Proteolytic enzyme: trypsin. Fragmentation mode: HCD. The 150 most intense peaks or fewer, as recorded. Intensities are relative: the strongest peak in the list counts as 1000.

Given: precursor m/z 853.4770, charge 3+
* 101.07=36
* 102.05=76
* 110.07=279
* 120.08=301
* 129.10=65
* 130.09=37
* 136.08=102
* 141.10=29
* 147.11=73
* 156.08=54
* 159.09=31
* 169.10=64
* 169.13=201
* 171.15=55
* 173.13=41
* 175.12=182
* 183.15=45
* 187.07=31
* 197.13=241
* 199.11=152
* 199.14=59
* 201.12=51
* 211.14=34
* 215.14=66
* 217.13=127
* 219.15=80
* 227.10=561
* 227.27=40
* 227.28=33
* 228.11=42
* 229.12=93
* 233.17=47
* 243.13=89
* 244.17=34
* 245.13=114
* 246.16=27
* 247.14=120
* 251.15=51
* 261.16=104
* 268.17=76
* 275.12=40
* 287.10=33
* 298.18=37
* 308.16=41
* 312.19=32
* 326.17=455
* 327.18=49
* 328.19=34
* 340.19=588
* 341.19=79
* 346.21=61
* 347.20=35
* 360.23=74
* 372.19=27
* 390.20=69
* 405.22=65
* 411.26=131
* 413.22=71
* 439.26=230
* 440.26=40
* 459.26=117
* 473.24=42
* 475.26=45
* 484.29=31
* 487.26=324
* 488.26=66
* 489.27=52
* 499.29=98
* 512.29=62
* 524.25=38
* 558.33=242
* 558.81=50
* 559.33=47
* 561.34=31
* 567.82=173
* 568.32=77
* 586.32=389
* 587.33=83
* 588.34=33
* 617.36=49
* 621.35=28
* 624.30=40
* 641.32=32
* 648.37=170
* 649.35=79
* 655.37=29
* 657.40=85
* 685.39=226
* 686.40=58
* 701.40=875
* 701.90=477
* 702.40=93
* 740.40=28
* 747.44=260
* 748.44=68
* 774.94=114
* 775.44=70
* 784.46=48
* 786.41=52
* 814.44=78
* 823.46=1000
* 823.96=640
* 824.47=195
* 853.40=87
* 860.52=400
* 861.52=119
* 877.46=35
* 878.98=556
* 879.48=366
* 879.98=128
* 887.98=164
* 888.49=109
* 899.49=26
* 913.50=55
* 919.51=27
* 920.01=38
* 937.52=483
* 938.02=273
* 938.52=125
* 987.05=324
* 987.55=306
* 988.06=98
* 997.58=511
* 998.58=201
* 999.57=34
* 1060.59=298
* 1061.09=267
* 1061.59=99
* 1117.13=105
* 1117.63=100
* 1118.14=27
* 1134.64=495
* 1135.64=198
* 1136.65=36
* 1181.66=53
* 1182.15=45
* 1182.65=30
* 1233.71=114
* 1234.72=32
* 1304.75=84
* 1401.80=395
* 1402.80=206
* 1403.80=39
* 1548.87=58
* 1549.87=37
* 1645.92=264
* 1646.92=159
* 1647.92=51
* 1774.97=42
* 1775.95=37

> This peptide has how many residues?
It has 23 residues.

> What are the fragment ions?
175.12	y1
246.16	y2
347.20	y3
561.34	y5
648.37	y6
747.44	y7
860.52	y8
997.58	y9
499.29	y9++
1134.64	y10
567.82	y10++
1233.71	y11
617.36	y11++
1304.75	y12
1401.80	y13
701.40	y13++
1548.87	y14
774.94	y14++
1645.92	y15
823.46	y15++
1774.97	y16
887.98	y16++
937.52	y17++
987.05	y18++
1060.59	y19++
1117.13	y20++
1181.66	y21++
197.13	b2
326.17	b3
439.26	b4
586.32	b5
685.39	b6
784.46	b7
913.50	b8
878.98	y16-H2O++
308.16	b3-H2O
169.13	a2
298.18	a3
411.26	a4
558.33	a5
657.40	a6
141.10	internal PA-CO
169.10	internal PA
171.15	internal VV-CO
199.11	internal PE-CO
199.14	internal VV
201.12	internal VE-CO
215.14	internal TI
217.13	internal PF-CO
219.15	internal FV-CO
227.10	internal PE
229.12	internal VE
233.17	internal LF-CO
243.13	internal EL
245.13	internal PF
247.14	internal FV
251.15	internal HL
261.16	internal LF
268.17	internal PAV
275.12	internal HH
328.19	internal VVE
340.19	internal PEL
346.21	internal FVV
360.23	internal LFV
372.19	internal ELF-H2O
390.20	internal ELF
405.22	internal PAVH
413.22	internal PFPA
473.24	internal VEPF
475.26	internal FVVE
487.26	internal PELF
489.27	internal ELFV
512.29	internal PFPAV
649.35	internal PFPAVH
655.37	internal PAVHHL
102.05	E immonium
110.07	H immonium
120.08	F immonium
228.11	internal PE isotope
327.18	b3 isotope
341.19	internal PEL isotope
440.26	b4 isotope
488.26	internal PELF isotope
559.33	a5 isotope
568.32	y10++ isotope
587.33	b5 isotope
686.40	b6 isotope
701.90	y13++ isotope
702.40	y13++ 2nd isotope
748.44	y7 isotope
775.44	y14++ isotope
823.96	y15++ isotope
824.47	y15++ 2nd isotope
861.52	y8 isotope
879.48	y16-H2O++ isotope
879.98	y16-H2O++ 2nd isotope
888.49	y16++ isotope
938.02	y17++ isotope
938.52	y17++ 2nd isotope
987.55	y18++ isotope
988.06	y18++ 2nd isotope
998.58	y9 isotope
1061.09	y19++ isotope
1061.59	y19++ 2nd isotope
1117.63	y20++ isotope
1118.14	y20++ 2nd isotope
1135.64	y10 isotope
1136.65	y10 2nd isotope
1182.15	y21++ isotope
1182.65	y21++ 2nd isotope
1234.72	y11 isotope
1402.80	y13 isotope
1403.80	y13 2nd isotope
1549.87	y14 isotope
1646.92	y15 isotope
1647.92	y15 2nd isotope

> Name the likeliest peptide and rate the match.
VPELFVVEPFPAVHHLVSTITAR [confident]

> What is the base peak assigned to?
m/z 823.46 is due to y15++, that is, the last 15 residues (PFPAVHHLVSTITAR), charge 2+.

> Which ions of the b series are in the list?
b2, b3, b4, b5, b6, b7 and b8.

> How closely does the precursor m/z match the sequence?
The computed m/z is 853.4758; the error is therefore +1.4 ppm.

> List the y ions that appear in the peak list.
y1, y2, y3, y5, y6, y7, y8, y9, y10, y11, y12, y13, y14, y15, y16, y17, y18, y19, y20 and y21.